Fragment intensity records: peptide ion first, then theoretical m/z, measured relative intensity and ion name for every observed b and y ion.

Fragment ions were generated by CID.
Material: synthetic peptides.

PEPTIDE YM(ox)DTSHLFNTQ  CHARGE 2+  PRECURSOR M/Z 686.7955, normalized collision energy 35
248.124 / 2812 "y2"
311.106 / 1875 "b2"
362.167 / 2188 "y3"
426.133 / 1250 "b3"
474.233 / 469 "y8++"
506.216 / 312 "b8++"
509.235 / 1875 "y4"
527.181 / 938 "b4"
531.746 / 312 "y9++"
563.237 / 1562 "b9++"
605.264 / 5312 "y10++"
613.761 / 5781 "b10++"
614.213 / 2031 "b5"
622.320 / 2344 "y5"
751.272 / 1406 "b6"
759.378 / 781 "y6"
846.410 / 1094 "y7"
864.356 / 4219 "b7"
947.458 / 1875 "y8"
1011.424 / 10000 "b8"
1062.485 / 4688 "y9"
1125.467 / 6094 "b9"
1209.521 / 1406 "y10"
1226.515 / 6094 "b10"

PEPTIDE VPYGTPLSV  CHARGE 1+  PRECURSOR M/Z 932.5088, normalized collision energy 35
318.202 / 1899 "y3"
360.192 / 500 "b3"
415.255 / 8101 "y4"
417.213 / 800 "b4"
516.303 / 1300 "y5"
518.261 / 10000 "b5"
573.324 / 900 "y6"
615.314 / 400 "b6"
728.398 / 4700 "b7"
736.388 / 1600 "y7"
815.430 / 5200 "b8"
833.440 / 7300 "y8"

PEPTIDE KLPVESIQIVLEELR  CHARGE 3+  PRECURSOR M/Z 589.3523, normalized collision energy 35
175.119 / 300 "y1"
242.186 / 400 "b2"
288.203 / 1200 "y2"
327.695 / 200 "b6++"
330.190 / 900 "y5++"
379.724 / 1300 "y6++"
384.237 / 400 "b7++"
417.246 / 2700 "y3"
436.266 / 1200 "y7++"
438.307 / 300 "b4"
448.266 / 1400 "b8++"
500.295 / 1000 "y8++"
504.808 / 6802 "b9++"
546.288 / 9102 "y4"
554.342 / 7500 "b10++"
556.837 / 200 "y9++"
567.350 / 700 "b5"
610.884 / 4700 "b11++"
654.382 / 700 "b6"
659.372 / 10000 "y5"
675.406 / 2900 "b12++"
739.927 / 3000 "b13++"
758.441 / 4199 "y6"
762.935 / 600 "y13++"
767.466 / 1200 "b7"
796.469 / 2400 "b14++"
819.477 / 100 "y14++"
871.525 / 1899 "y7"
895.525 / 2000 "b8"
999.583 / 400 "y8"
1008.609 / 1801 "b9"
1107.677 / 700 "b10"

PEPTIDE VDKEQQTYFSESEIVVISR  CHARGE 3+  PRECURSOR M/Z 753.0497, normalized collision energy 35
262.151 / 1600 "y2"
343.198 / 200 "b3"
343.732 / 200 "y6++"
375.235 / 3799 "y3"
415.206 / 100 "b7++"
472.240 / 400 "b4"
474.303 / 7798 "y4"
496.738 / 700 "b8++"
516.290 / 100 "y9++"
559.806 / 200 "y10++"
570.272 / 1200 "b9++"
573.372 / 10000 "y5"
600.299 / 800 "b5"
613.788 / 1000 "b10++"
633.340 / 900 "y11++"
678.309 / 2100 "b11++"
686.456 / 6802 "y6"
714.872 / 1500 "y12++"
721.825 / 2200 "b12++"
728.357 / 1899 "b6"
765.396 / 100 "y13++"
786.347 / 4800 "b13++"
815.499 / 2600 "y7"
829.405 / 2900 "b7"
842.889 / 6201 "b14++"
892.423 / 6201 "b15++"
893.455 / 2000 "y15++"
902.531 / 4199 "y8"
941.957 / 5000 "b16++"
957.976 / 300 "y16++"
992.468 / 1899 "b8"
998.499 / 4099 "b17++"
1022.023 / 200 "y17++"
1031.573 / 1000 "y9"
1042.015 / 2300 "b18++"
1079.537 / 200 "y18++"
1118.605 / 1801 "y10"
1139.537 / 1300 "b9"
1226.569 / 300 "b10"
1265.674 / 1000 "y11"
1355.611 / 200 "b11"
1442.643 / 200 "b12"
1571.686 / 100 "b13"

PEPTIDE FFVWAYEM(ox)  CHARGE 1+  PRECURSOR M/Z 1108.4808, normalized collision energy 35
458.159 / 1400 "y3"
529.196 / 2000 "y4"
580.292 / 700 "b4"
651.329 / 4199 "b5"
715.276 / 5298 "y5"
814.344 / 10000 "y6"
943.435 / 9502 "b7"

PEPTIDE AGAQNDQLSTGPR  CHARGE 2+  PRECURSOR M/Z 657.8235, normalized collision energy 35
200.103 / 500 "b3"
272.172 / 1000 "y2"
328.162 / 800 "b4"
329.193 / 3799 "y3"
430.241 / 4199 "y4"
442.204 / 700 "b5"
494.246 / 300 "y9++"
517.273 / 10000 "y5"
557.231 / 1899 "b6"
558.276 / 3701 "y10++"
593.794 / 2500 "y11++"
622.305 / 600 "y12++"
630.357 / 4600 "y6"
685.290 / 800 "b7"
758.416 / 3999 "y7"
798.374 / 2300 "b8"
873.442 / 3501 "y8"
885.406 / 800 "b9"
986.454 / 900 "b10"
987.485 / 6201 "y9"
1043.475 / 300 "b11"
1115.544 / 100 "y10"

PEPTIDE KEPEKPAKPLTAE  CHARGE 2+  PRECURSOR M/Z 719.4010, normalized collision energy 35
258.145 / 500 "b2"
320.145 / 200 "y3"
355.198 / 1600 "b3"
365.211 / 200 "y7++"
477.785 / 800 "y9++"
484.240 / 900 "b4"
530.282 / 2800 "y5"
559.832 / 700 "b10++"
590.832 / 10000 "y11++"
610.356 / 1300 "b11++"
612.335 / 2300 "b5"
645.874 / 2800 "b12++"
655.354 / 3601 "y12++"
658.377 / 600 "y6"
729.414 / 200 "y7"
780.425 / 400 "b7"
826.467 / 6802 "y8"
908.520 / 2300 "b8"
954.562 / 1400 "y9"
1083.604 / 200 "y10"
1118.657 / 500 "b10"
1180.657 / 5000 "y11"
1219.704 / 100 "b11"
1309.700 / 500 "y12"

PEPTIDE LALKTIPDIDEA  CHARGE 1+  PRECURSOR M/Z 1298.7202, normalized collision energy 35
426.307 / 400 "b4"
527.355 / 1600 "b5"
640.439 / 10000 "b6"
659.288 / 7300 "y6"
737.492 / 400 "b7"
772.372 / 1801 "y7"
852.519 / 3701 "b8"
873.420 / 900 "y8"
965.603 / 5698 "b9"
1001.515 / 2300 "y9"
1080.630 / 6602 "b10"
1114.599 / 2600 "y10"
1185.636 / 500 "y11"
1209.672 / 6602 "b11"

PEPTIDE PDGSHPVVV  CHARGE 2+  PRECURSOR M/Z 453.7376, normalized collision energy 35
213.087 / 300 "b2"
217.155 / 1801 "y2"
296.130 / 300 "b6++"
345.664 / 2500 "b7++"
357.140 / 400 "b4"
395.198 / 10000 "b8++"
405.211 / 500 "y8++"
413.276 / 1700 "y4"
494.199 / 1700 "b5"
690.321 / 2400 "b7"
694.388 / 400 "y7"
789.389 / 900 "b8"
809.415 / 300 "y8"

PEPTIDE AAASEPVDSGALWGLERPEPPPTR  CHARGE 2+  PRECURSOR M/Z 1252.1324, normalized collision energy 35
470.272 / 200 "y4"
567.325 / 4299 "y5"
793.420 / 800 "y7"
838.449 / 200 "y15++"
881.965 / 10000 "y16++"
939.479 / 300 "y17++"
949.521 / 600 "y8"
1037.539 / 2900 "y19++"
1145.577 / 300 "y21++"
1181.095 / 400 "y22++"
1710.845 / 300 "b17"
1936.940 / 2200 "b19"

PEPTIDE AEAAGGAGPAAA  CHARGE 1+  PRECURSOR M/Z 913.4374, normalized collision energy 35
329.182 / 300 "y4"
386.203 / 800 "y5"
457.241 / 600 "y6"
514.262 / 900 "y7"
528.241 / 1000 "b7"
571.283 / 1200 "y8"
585.263 / 1600 "b8"
642.321 / 800 "y9"
682.315 / 700 "b9"
713.358 / 300 "y10"
753.353 / 3701 "b10"
824.390 / 10000 "b11"
842.400 / 300 "y11"

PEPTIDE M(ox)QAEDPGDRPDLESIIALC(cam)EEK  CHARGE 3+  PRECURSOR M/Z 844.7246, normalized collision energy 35
276.155 / 400 "y2"
347.138 / 500 "b3"
431.721 / 100 "y7++"
476.181 / 400 "b4"
531.779 / 100 "y9++"
557.235 / 200 "b10++"
565.229 / 600 "y4"
591.208 / 1600 "b5"
614.749 / 200 "b11++"
671.291 / 300 "b12++"
678.313 / 900 "y5"
688.261 / 200 "b6"
735.812 / 500 "b13++"
745.282 / 200 "b7"
749.350 / 1300 "y6"
758.882 / 200 "y13++"
779.328 / 700 "b14++"
835.870 / 1700 "b15++"
836.932 / 800 "y14++"
860.309 / 300 "b8"
862.434 / 1801 "y7"
892.412 / 700 "b16++"
894.446 / 100 "y15++"
922.957 / 100 "y16++"
927.931 / 800 "b17++"
971.483 / 10000 "y17++"
975.518 / 500 "y8"
984.473 / 500 "b18++"
1016.410 / 200 "b9"
1028.996 / 1801 "y18++"
1062.550 / 800 "y9"
1064.488 / 200 "b19++"
1093.518 / 2500 "y19++"
1129.036 / 4399 "y20++"
1191.593 / 300 "y10"
1193.066 / 200 "y21++"
1193.531 / 500 "b21++"
1228.490 / 200 "b11"
1304.677 / 400 "y11"